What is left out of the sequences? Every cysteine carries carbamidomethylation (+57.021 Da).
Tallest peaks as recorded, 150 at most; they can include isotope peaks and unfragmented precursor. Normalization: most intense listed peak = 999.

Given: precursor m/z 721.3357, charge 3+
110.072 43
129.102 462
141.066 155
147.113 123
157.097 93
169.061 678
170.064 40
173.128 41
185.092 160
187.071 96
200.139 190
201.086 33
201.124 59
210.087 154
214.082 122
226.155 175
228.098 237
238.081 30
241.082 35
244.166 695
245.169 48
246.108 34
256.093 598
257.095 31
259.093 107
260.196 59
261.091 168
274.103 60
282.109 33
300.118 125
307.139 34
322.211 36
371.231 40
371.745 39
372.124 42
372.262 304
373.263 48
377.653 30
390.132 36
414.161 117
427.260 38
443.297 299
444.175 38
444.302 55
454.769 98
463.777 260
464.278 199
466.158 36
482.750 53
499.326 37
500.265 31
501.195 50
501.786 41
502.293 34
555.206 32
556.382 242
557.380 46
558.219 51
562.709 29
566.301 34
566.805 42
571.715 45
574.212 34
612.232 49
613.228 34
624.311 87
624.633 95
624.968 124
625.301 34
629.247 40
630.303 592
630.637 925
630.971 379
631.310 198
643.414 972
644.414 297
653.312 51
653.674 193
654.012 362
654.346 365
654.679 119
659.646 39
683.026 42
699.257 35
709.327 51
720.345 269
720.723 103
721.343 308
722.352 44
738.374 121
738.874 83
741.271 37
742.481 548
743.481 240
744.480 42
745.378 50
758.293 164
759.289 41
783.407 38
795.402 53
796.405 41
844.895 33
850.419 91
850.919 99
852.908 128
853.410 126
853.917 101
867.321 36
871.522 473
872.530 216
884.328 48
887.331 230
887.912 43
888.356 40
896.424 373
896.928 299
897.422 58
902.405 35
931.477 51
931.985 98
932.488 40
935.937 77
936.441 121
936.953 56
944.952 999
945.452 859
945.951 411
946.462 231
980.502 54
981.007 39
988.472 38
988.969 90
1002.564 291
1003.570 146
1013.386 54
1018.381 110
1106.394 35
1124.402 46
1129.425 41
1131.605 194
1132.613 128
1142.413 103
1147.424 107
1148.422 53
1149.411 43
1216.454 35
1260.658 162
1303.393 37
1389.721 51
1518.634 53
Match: (ac)-SGSPSDNSGAEEMEVSLAKPK (99%)
Chemical formula: C88H144N24O37S; Calculated mass: 2160.9845 Da; Cleavages seen: 17 of 20; Organism: Homo sapiens; Precursor neutral mass: 2160.985 Da
Matched peaks: 129.102 y1-H2O, 147.113 y1, 157.097 internal SP-CO, 169.061 b2-H2O, 170.064 b2-H2O M+1, 173.128 internal SL-CO, 185.092 internal SP, 187.071 b2, 200.139 internal AK, 201.086 internal AE, 201.124 internal SL, 226.155 y2-H2O, 241.082 internal EE-H2O, 244.166 y2, 245.169 y2 M+1, 246.108 a3, 256.093 b3-H2O, 257.095 b3-H2O M+1, 259.093 internal EE, 261.091 internal EM, 274.103 b3, 282.109 internal PSD-H2O, 300.118 internal PSD, 322.211 y6++, 371.231 internal VSLA, 371.745 y7++, 372.124 internal EEM-H2O, 372.262 y3, 373.263 y3 M+1, 390.132 internal EEM, 414.161 internal PSDN, 427.260 y8-H2O++, 443.297 y4, 444.302 y4 M+1, 501.195 internal PSDNS, 501.786 y9++, 502.293 y9++ M+1, 555.206 b6-H2O, 556.382 y5, 557.380 y5 M+1, 558.219 internal PSDNSG, 630.303 y18+++, 630.637 y18+++ M+1, 630.971 y18+++ M+2, 631.310 y18+++ M+3, 643.414 y6, 644.414 y6 M+1, 738.374 y14++, 738.874 y14++ M+1, 742.481 y7, 743.481 y7 M+1, 744.480 y7 M+2, 795.402 y15++, 852.908 y16++, 853.410 y16++ M+1, 853.917 y16++ M+2, 871.522 y8, 872.530 y8 M+1, 887.912 y17-NH3++, 896.424 y17++, 896.928 y17++ M+1, 897.422 y17++ M+2, 935.937 y18-H2O++, 936.441 y18-NH3++, 944.952 y18++, 945.452 y18++ M+1, 945.951 y18++ M+2, 988.472 y19++, 1002.564 y9, 1003.570 y9 M+1, 1013.386 b11-H2O, 1131.605 y10, 1132.613 y10 M+1, 1142.413 b12-H2O, 1260.658 y11

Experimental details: The sample comes from Homo sapiens. Digest: trypsin. Precursor fragmentation: HCD.